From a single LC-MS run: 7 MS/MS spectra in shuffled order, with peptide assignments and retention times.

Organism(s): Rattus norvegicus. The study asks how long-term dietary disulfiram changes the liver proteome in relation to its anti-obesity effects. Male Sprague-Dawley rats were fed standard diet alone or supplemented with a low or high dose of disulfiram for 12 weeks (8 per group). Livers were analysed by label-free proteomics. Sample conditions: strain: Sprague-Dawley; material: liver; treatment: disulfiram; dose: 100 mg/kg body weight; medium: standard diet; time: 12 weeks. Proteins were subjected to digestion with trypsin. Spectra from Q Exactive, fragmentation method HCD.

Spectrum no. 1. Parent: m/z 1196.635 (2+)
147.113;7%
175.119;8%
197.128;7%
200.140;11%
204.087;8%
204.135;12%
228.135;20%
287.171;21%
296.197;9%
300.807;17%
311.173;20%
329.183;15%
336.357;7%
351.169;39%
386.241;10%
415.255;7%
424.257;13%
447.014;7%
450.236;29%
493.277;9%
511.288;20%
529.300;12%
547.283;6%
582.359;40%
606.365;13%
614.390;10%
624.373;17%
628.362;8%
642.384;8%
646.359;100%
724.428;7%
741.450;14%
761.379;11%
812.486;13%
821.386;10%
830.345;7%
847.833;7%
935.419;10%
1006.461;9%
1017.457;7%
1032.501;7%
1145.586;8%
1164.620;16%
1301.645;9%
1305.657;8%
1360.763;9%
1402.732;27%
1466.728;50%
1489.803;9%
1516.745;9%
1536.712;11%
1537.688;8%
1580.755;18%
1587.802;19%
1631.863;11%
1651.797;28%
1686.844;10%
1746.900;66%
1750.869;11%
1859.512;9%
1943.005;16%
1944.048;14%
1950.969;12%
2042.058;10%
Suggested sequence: NITLSLVANPSHLEAADPVVM[+15.9949]GK - 0.99
Identified fragments: y1 (147.113), y2 (204.135), y3 (351.169), y4 (450.236), y6 (646.359), y7 (761.379), y10 (1032.501), y11 (1145.586), y14 (1466.728), y15 (1580.755), y16 (1651.797), y17 (1750.869), y19 (1950.969), b2 (228.135), b3 (329.183), b5 (529.300), b6 (642.384), b7 (741.450), b8 (812.486), b13 (1360.763), b14 (1489.803), b16 (1631.863), b17 (1746.900), b19 (1943.005), b20 (2042.058), y3-CH4SO (287.171), y4-CH4SO (386.241), y6-CH4SO (582.359), y14-CH4SO (1402.732), y16-CH4SO (1587.802), b3-H2O (311.173), b4-H2O (424.257), b5-H2O (511.288), b6-H2O (624.373), b7-NH3 (724.428), a2 (200.140), a6 (614.390), int. PV (197.128), int. PVV (296.197), int. ITLS (415.255)
Eluted at 119.5 min

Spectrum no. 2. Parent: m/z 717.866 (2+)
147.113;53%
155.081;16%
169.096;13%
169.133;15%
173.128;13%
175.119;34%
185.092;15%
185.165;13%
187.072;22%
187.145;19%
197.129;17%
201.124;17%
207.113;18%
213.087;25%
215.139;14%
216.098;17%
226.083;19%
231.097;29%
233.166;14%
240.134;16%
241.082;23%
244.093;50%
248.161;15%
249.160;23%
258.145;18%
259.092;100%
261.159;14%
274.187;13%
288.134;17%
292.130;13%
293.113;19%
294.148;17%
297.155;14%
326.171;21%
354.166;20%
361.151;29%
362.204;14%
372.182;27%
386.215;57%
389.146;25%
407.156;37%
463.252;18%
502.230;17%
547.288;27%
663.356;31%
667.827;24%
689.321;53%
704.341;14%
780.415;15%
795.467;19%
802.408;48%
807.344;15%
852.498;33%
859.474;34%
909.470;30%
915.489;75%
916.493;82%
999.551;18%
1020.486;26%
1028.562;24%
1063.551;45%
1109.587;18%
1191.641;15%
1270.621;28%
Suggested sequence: ENYILLSTDGPGR - 0.99
Identified fragments: y1 (175.119), y4 (386.215), y7 (689.321), y8 (802.408), y9 (915.489), y11 (1191.641), b2 (244.093), b3 (407.156), b2-H2O (226.083), b3-H2O (389.146), b4-H2O (502.230), a2 (216.098), y9 iso1 (916.493)
Eluted at 94.5 min

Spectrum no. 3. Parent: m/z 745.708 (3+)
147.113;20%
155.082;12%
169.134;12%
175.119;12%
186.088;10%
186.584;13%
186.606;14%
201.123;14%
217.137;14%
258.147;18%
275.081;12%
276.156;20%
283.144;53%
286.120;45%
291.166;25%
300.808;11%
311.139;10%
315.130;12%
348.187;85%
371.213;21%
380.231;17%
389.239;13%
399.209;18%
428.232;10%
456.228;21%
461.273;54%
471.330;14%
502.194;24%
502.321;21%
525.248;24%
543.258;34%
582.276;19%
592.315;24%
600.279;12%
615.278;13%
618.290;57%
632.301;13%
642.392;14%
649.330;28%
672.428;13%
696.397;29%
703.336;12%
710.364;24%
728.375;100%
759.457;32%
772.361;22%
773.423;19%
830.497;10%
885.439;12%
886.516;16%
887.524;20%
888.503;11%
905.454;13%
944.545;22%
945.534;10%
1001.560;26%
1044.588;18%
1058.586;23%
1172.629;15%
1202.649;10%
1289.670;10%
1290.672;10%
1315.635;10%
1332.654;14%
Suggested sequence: QGEFGLASIC[+57.0215]NGGGGASAVLIEK - 0.99
Identified fragments: y1 (147.113), y2 (276.156), y3 (389.239), y4 (502.321), y6 (672.428), y7 (759.457), y7++ (380.231), y8 (830.497), y9 (887.524), y10 (944.545), y11 (1001.560), y12 (1058.586), y13 (1172.629), y14 (1332.654), b2 (186.088), b3 (315.130), b6 (632.301), b7 (703.336), y2-H2O (258.147), y14-NH3 (1315.635), b5-NH3 (502.194), b6-NH3 (615.278), b8-H2O (772.361), b9-H2O (885.439)
Eluted at 120.5 min

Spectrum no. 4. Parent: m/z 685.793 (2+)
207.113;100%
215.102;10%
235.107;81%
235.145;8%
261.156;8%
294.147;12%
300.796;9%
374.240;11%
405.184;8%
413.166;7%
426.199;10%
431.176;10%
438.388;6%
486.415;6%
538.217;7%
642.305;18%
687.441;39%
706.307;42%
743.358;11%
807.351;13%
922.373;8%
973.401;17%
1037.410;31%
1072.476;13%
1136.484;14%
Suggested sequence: AYVDDTPADEM[+15.9949]K - 0.99
Identified fragments: y2 (294.147), y4 (538.217), y6 (706.307), y7 (807.351), y8 (922.373), y9 (1037.410), y10 (1136.484), b2 (235.107), y3-H2O (405.184), y6-CH4SO (642.305), y7-CH4SO (743.358), y10-CH4SO (1072.476), a2 (207.113), int. VD (215.102), int. PADE (413.166), int. VDDT (431.176)
Eluted at 43.6 min

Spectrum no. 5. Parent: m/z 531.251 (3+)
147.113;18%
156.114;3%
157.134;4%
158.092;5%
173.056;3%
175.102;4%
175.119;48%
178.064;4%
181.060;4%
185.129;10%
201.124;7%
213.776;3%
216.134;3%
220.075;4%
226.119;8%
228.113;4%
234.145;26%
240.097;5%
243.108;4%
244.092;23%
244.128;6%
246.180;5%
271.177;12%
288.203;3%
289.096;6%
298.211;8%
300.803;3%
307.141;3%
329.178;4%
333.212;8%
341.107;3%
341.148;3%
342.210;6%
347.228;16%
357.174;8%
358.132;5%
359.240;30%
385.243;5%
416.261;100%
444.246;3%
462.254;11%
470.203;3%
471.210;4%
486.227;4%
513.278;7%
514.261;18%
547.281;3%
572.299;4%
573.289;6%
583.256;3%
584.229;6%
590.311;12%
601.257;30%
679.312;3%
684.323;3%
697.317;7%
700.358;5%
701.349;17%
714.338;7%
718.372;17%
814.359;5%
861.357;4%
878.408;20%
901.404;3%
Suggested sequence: DKNQDLC[+57.0215]QQESVK - 0.99
Identified fragments: y1 (147.113), y2 (246.180), y3 (333.212), y4 (462.254), y5 (590.311), y6 (718.372), y7 (878.408), b2 (244.128), b4 (486.227), b5 (601.257), b6 (714.338), y4-H2O (444.246), y5-H2O (572.299), y5-NH3 (573.289), y6-H2O (700.358), y6-NH3 (701.349), b2-H2O (226.119), b3-NH3 (341.148), b5-NH3 (584.229), b6-NH3 (697.317), a2 (216.134), int. QDL (357.174), int. NQD (358.132)
Eluted at 32.4 min

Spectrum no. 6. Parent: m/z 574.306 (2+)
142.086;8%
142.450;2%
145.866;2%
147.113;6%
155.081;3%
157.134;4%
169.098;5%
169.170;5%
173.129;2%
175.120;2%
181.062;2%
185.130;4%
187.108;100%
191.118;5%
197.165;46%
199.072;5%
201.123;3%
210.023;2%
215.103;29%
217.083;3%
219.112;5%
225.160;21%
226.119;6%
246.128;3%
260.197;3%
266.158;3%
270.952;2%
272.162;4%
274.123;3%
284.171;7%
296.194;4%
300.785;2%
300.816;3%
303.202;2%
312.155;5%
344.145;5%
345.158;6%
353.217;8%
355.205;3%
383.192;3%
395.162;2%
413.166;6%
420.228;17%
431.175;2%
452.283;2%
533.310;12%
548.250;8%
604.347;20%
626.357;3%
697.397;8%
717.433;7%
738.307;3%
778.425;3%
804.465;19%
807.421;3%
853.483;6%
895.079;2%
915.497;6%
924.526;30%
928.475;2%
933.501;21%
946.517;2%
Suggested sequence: DVESLALC[+57.0215]LK - 0.99
Identified fragments: y1 (147.113), y2 (260.197), y3 (420.228), y4 (533.310), y5 (604.347), y6 (717.433), y7 (804.465), y8 (933.501), b2 (215.103), b3 (344.145), b4 (431.175), y8-H2O (915.497), b4-H2O (413.166), a2 (187.108), int. LA-CO (157.134), int. SL-CO (173.129), int. LA (185.130), int. ES-H2O (199.072), int. SL (201.123), int. ES (217.083), int. LC[+57.0215]-CO (246.128), int. SLA (272.162), int. LC[+57.0215] (274.123), int. ALC[+57.0215] (345.158)
Eluted at 106.7 min

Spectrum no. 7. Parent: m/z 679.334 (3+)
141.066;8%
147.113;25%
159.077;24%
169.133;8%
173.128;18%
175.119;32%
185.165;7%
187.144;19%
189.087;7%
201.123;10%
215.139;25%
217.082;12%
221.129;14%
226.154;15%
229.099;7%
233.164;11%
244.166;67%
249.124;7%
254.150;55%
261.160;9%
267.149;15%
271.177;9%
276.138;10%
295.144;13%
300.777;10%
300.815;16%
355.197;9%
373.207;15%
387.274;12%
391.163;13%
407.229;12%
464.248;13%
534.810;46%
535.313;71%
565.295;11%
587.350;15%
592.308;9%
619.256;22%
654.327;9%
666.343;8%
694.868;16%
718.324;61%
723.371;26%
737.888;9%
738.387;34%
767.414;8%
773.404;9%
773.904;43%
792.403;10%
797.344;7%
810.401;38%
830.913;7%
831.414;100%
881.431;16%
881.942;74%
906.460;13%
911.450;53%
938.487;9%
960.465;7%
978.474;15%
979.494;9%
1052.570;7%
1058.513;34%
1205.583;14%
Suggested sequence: M[+15.9949]KDPMVIFFTSGTTGYPK - 0.99
Identified fragments: y1 (147.113), y2 (244.166), y3 (407.229), y4 (464.248), y5 (565.295), y6 (666.343), y7 (723.371), y8 (810.401), y9 (911.450), y10 (1058.513), y11 (1205.583), b2 (276.138), b3 (391.163), b5 (619.256), b6 (718.324), b7 (831.414), b8 (978.474), y2-H2O (226.154), y8-H2O (792.403), b6-CH4SO (654.327), b7-CH4SO (767.414), b8-H2O (960.465), int. GT-H2O (141.066), int. GT (159.077), int. TS (189.087), int. FT-CO (221.129), int. PM (229.099), int. IF-CO (233.164), int. FT (249.124), int. IF (261.160), int. FF-CO (267.149), int. FF (295.144)
Eluted at 119.2 min